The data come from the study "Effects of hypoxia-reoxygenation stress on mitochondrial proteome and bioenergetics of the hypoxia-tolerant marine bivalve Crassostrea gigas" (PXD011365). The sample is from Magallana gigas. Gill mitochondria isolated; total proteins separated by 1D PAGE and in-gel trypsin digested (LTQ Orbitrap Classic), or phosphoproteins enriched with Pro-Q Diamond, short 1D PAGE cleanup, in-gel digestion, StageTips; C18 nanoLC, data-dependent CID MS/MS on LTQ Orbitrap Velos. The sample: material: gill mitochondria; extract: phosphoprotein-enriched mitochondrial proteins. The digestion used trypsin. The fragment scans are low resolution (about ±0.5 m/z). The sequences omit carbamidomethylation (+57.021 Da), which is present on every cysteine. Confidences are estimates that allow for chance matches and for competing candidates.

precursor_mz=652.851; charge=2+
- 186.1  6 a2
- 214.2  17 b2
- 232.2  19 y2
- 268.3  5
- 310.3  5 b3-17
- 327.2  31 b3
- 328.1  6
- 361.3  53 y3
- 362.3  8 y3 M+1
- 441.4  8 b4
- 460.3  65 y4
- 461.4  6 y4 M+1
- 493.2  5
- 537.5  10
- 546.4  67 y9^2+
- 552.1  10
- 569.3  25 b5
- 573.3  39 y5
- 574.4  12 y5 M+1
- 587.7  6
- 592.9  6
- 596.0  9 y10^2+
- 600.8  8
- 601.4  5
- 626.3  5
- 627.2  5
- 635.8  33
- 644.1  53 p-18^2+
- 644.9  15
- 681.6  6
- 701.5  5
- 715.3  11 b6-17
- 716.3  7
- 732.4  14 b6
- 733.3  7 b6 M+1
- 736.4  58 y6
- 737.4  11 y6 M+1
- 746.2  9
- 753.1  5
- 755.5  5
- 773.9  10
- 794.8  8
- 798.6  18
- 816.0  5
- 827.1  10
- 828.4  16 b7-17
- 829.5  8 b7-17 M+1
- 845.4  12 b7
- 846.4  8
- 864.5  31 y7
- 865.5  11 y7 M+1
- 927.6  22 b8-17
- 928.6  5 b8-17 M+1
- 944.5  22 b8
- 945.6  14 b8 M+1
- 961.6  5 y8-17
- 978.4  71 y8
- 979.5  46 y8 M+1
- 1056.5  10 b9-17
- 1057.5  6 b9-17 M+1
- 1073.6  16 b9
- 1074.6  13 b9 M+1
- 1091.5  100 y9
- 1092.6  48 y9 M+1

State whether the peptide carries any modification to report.
The answer is no.

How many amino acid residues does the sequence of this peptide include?
The peptide is 11 residues long.

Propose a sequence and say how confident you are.
- NVLNQYLVEGR (99%)